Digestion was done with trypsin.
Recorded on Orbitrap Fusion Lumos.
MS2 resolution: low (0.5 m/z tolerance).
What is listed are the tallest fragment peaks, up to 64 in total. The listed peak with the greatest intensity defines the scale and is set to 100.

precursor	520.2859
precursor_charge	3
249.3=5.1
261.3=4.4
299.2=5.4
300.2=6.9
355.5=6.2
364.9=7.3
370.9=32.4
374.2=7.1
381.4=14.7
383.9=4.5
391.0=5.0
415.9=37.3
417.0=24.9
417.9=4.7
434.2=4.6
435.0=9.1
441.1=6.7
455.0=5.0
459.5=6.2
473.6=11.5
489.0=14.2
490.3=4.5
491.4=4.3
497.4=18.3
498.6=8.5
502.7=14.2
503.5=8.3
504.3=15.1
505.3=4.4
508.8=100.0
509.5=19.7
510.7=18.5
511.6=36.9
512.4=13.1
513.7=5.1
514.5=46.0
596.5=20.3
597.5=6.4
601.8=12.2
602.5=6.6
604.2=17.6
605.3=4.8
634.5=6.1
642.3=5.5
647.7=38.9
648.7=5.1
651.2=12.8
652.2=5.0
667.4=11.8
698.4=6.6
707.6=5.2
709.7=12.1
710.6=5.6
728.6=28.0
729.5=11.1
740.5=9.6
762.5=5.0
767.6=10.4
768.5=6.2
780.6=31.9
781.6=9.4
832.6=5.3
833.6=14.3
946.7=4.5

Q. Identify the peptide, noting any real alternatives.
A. QHSGQIQALVVNHK
Confidence: 99%
Other candidates: none

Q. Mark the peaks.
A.
497.4,y4
596.5,y5
709.7,y6
780.6,y7
455.0,y8 2+
511.6,y9 2+
604.2,y11 2+
647.7,y12 2+
473.6,b9-H2O 2+
514.5,p-H2O 3+
597.5,y5 M+1
710.6,y6 M+1
781.6,y7 M+1

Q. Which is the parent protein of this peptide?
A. Uncharacterized protein (SELMODRAFT_156743, D8SMS4), residues 41 to 54; it is shared, with other genes numbering 1.

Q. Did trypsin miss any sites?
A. It has none.

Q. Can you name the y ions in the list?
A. y4, y5, y6, y7, y8, y9, y11 and y12.